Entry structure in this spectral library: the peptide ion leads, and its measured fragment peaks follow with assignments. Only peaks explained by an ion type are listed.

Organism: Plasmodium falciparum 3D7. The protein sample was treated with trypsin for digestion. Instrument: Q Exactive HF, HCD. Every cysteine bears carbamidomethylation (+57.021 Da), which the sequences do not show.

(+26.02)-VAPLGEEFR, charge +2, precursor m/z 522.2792
(84.0447 4.6) imm. E-H2O
(86.0969 36.3) imm. L/I
(98.0968 41.3) a1
(102.0556 3.6) imm. E
(112.0872 3.4) imm. R-NH3
(120.0809 17.3) imm. F
(126.0914 2.7) b1
(158.0925 7.5) y1-NH3
(169.1335 100.0) a2
(175.1190 21.4) y1
(183.1492 41.7) internal-PL-CO
(187.0715 3.7) internal-GE
(197.1284 45.7) b2
(211.1440 12.7) internal-PL
(268.1635 5.6) internal-PLG
(294.1822 3.3) b3
(305.1615 4.9) y2-NH3
(316.1142 3.1) internal-GEE
(322.1865 26.8) y2
(397.2058 2.5) internal-PLGE
(424.2182 5.0) y7++
(451.2267 8.3) y3
(526.2504 4.1) internal-PLGEE
(580.2736 3.8) y4
(620.2690 3.4) y5-NH3
(637.2930 65.7) y5
(750.3776 42.2) y6
(830.4022 7.2) y7-NH3
(847.4302 97.0) y7
Estimated probability: 85%